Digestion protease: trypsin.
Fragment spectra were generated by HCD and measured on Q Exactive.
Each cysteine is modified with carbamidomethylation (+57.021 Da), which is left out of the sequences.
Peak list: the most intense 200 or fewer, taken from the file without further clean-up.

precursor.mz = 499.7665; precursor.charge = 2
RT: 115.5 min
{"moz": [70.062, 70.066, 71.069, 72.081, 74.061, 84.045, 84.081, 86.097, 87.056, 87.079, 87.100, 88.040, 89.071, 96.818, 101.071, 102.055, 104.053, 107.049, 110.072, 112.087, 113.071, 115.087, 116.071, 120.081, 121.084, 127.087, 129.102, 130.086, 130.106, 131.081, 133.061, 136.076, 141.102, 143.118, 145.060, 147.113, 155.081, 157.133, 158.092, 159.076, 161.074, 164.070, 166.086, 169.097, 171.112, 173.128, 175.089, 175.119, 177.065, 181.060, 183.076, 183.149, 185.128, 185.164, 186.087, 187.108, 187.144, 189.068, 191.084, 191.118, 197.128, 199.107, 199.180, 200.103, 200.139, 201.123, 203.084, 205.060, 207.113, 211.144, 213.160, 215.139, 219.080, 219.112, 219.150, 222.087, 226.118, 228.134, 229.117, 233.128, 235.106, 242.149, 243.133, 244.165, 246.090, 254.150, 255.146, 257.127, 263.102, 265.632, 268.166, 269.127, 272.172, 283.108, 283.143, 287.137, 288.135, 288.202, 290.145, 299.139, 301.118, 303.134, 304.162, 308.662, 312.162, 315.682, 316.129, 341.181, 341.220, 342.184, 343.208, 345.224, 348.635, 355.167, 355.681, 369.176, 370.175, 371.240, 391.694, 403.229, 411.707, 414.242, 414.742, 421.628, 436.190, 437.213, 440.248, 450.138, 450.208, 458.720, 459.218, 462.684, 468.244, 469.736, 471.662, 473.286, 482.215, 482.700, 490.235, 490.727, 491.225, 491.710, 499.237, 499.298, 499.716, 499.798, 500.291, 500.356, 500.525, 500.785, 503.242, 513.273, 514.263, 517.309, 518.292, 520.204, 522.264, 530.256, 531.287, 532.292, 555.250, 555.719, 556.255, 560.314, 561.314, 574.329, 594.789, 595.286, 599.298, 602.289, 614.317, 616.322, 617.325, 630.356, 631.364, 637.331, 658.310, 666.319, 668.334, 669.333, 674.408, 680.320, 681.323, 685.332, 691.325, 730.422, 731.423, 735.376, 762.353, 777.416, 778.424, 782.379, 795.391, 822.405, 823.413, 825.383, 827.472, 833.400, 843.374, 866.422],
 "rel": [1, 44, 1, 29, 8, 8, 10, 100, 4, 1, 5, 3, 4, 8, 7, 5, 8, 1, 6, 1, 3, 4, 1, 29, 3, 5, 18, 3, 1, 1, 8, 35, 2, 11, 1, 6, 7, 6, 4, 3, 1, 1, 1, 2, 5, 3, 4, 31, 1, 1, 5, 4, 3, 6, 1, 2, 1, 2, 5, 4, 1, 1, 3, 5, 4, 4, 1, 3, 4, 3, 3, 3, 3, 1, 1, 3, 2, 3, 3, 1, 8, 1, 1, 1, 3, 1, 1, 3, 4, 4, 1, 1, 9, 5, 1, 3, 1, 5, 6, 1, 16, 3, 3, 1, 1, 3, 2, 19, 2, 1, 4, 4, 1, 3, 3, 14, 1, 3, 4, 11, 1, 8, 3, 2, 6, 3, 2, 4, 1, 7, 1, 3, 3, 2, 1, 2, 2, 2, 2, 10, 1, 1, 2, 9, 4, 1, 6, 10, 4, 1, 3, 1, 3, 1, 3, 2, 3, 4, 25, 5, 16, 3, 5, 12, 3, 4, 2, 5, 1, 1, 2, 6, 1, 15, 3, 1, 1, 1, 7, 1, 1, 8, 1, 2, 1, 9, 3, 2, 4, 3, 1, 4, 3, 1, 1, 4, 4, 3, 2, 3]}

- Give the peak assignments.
  y(1)	175.12
y(2)	290.15
y(3)	403.23
y(4)	531.29
y(5)	630.36
y(5)++	315.68
b(4)	369.18
b(5)	468.24
y(1)-NH3	158.09
y(4)-H2O	513.27
y(4)-NH3	514.26
b(2)-H2O	181.06
a(1)	84.05
a(4)	341.18
a(5)	440.25
int(LVQ)	341.22
Imm-V	72.08
Imm-L/I	86.10
Imm-D	88.04
Imm-Q	101.07
Imm-R-NH3	112.09
Imm-L/I iso1	87.10
a(4) iso1	342.18
b(4) iso1	370.18
y(4) iso1	532.29
y(5) iso1	631.36

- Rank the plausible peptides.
  [Gln->pyro-Glu]-QSGLVQIDR
Chance of being right: 95%
Not ruled out: n/a
Probably co-isolated: GREPDLPGISQAVR, charge 3, m/z 498.94; its peaks: y(3) 345.22, b(5) 555.25, y(5) 560.31, b(6) 668.33, y(7) 730.42, b(8) 822.41, y(8) 827.47